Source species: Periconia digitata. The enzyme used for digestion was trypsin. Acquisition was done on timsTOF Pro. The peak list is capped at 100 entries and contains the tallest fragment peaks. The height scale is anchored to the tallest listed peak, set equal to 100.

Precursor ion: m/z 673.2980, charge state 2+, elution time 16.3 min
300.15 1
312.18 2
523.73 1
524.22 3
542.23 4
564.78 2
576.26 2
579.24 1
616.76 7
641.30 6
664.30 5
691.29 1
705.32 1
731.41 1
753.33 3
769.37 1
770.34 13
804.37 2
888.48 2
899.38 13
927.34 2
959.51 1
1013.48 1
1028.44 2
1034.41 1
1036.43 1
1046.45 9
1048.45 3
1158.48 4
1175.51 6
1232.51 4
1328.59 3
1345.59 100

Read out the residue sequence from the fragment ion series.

Given a precursor m/z of 673.2980 and a charge of 2+, the neutral mass equals 1344.581 Da.

Stepping through the y ions from the C-terminus, beginning from water plus a proton (19.018):
y2 312.18: +293.16 = tentatively H + R, order unknown
y4 542.23: +230.05 = maybe D + D
y5 641.30: +99.07 = V
y6 770.34: +129.04 = E
y7 899.38: +129.04 = E
y8 1046.45: +147.07 = F
y(n) 1232.51: +186.06 = tentatively W, or A + D, or E + G, order unknown
Gap from the last y ion to MH+: 113.08 = L/I

b ladder (N-terminus first), start = proton (1.007):
b(n) 300.15: +299.14 = unidentified residues
b(n) 576.26: +276.11 = tentatively E + F, order unknown
b(n) 804.37: +228.11 = tentatively D + L/I, or E + V, or M + P, order unknown
b(n) 1034.41: +230.04 = maybe D + D
From the final b ion to the whole peptide (MH+ minus water): 293.17 = tentatively H + R, order unknown

That gives L(186.06 Da)FEEV(230.04 Da)(293.16 Da); these steps do not settle the rest. Leu and Ile weigh the same, so both are written L.

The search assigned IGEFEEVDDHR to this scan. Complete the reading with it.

Gap 186.06 -> GE (186.064)
Gap 230.04 -> DD (230.054)
Gap 293.16 -> HR (293.160)
Its calculated mass is 1344.595 Da, and the precursor gives 1344.581.

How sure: near certain
Ions assigned: y2 312.18, y4 542.23, y5 641.30, y6 770.34, y7 899.38, y8 1046.45, y8^2+ 523.73, y10 1232.51, y10^2+ 616.76, b3 300.15, b5 576.26, b7 804.37, b9 1034.41, y4-H2O 524.22, y8-H2O 1028.44, y9-H2O^2+ 579.24, p-H2O^2+ 664.30, p 1345.59